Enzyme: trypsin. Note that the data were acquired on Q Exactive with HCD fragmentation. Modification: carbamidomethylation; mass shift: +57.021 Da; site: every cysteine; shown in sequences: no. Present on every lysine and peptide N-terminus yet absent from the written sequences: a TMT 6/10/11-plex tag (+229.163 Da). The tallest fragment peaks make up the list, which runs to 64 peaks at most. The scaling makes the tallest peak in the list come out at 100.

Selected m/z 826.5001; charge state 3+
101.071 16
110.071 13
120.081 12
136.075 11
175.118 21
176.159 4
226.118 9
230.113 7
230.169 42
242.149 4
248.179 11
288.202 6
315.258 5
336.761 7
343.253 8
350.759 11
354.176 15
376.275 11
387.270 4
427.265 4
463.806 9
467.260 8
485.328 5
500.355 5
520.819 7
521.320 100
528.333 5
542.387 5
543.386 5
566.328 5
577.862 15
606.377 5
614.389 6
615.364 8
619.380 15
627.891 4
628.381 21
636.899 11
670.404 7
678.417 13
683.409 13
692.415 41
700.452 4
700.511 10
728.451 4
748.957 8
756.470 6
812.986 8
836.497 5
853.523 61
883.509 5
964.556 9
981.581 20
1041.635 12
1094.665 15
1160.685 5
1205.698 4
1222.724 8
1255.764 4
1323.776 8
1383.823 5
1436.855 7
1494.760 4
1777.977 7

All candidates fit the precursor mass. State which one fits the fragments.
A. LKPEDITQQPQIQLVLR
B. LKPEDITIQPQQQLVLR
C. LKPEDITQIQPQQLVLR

C fits best.

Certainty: very high
Ions assigned:
521.320	b5^2
853.523	y7
230.169	intact tag
692.415	b8^2
175.118	y1
628.381	b7^2
981.581	y8
101.071	Imm-Q
577.862	b6^2
354.176	QPQ internal
619.380	b7-H2O^2
1094.665	y9
683.409	b8-H2O^2
1041.635	b5
350.759	b2^2
700.511	b2
226.118	QP internal
964.556	y8-NH3
463.806	b4^2
343.253	b1
812.986	b10^2
748.957	b9^2
1222.724	y10
467.260	QIQP internal
1323.776	y11
1436.855	y12
230.113	TQ internal
1777.977	y15
756.470	y6
288.202	y2
315.258	a1
566.328	PQQLV internal
500.355	y4
836.497	y7-NH3
1383.823	b8
387.270	y3
242.149	QI internal
427.265	y7^2
1255.764	b7
1205.698	y10-NH3